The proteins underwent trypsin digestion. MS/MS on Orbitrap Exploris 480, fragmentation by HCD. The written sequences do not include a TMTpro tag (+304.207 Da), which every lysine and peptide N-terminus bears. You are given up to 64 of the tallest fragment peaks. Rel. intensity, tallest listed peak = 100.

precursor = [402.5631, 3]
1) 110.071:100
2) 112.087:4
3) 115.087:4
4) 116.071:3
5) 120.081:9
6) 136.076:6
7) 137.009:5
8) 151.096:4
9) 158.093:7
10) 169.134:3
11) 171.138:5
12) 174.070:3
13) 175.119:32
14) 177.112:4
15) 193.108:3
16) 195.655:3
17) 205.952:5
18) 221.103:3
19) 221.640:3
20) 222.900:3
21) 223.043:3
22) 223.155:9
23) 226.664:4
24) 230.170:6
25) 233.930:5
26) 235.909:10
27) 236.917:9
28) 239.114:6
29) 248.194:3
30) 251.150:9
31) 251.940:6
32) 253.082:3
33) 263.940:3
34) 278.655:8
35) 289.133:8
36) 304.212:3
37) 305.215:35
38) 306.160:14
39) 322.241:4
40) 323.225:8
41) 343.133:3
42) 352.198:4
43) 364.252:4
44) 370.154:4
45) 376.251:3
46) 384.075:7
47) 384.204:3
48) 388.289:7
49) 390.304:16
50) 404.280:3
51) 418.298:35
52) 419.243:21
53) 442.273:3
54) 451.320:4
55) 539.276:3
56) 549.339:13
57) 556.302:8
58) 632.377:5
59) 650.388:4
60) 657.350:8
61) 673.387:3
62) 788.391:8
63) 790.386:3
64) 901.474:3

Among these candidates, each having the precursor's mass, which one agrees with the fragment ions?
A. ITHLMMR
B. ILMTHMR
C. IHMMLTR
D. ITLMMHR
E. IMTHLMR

E, i.e. IMTHLMR. Ion types: b and y; matched: 4 for A, 4 for B, 3 for C, 3 for D and 10 for E.

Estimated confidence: secure
Matched peaks:
y(1): 175.119
y(2): 306.160
y(3): 419.243
y(4): 556.302
y(4)++: 278.655
y(5): 657.350
y(6): 788.391
b(1): 418.298
b(2): 549.339
b(3): 650.388
y(1)-NH3: 158.093
y(2)-NH3: 289.133
y(4)-NH3: 539.276
b(3)-H2O: 632.377
a(1): 390.304
internal-TH-H2O: 221.103
internal-HL-CO: 223.155
internal-TH: 239.114
internal-HL: 251.150
internal-THL: 352.198
internal-MTH: 370.154
imm(H): 110.071
imm(R-NH3): 112.087
whole tag: 305.215